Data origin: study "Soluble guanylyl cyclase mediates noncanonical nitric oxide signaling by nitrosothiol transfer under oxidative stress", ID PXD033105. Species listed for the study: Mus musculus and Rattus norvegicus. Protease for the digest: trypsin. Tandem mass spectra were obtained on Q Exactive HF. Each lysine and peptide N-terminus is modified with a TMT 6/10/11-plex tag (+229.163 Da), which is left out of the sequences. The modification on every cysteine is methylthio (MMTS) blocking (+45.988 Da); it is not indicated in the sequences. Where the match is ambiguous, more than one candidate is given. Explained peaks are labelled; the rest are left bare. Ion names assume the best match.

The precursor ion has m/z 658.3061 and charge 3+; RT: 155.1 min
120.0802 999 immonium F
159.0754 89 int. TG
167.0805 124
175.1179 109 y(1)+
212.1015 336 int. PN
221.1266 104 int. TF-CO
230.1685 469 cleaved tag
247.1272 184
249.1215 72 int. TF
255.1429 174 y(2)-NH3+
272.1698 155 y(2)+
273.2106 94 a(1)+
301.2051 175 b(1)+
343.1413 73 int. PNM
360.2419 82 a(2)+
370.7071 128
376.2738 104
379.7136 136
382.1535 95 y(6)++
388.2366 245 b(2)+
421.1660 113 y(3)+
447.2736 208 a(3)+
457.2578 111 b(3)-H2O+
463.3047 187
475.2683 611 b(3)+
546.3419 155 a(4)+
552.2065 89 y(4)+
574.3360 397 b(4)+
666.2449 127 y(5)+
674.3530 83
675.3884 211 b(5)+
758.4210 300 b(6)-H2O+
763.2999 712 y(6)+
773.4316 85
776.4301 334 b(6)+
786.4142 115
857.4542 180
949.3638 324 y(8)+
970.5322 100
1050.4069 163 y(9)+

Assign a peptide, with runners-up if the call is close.
ASSVTTFTGEPNMCPR
Conf.: 99%

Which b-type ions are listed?
b1, b2, b3, b4, b5 and b6.

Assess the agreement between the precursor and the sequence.
Error -4.6 ppm vs. calculated m/z 658.3091.

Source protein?
Cysteine-rich protein 2 (Crip2, Q9DCT8, Mus musculus), residues 113 to 128 (other genes whose proteins hold it: 2).

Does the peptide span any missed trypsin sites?
No, none.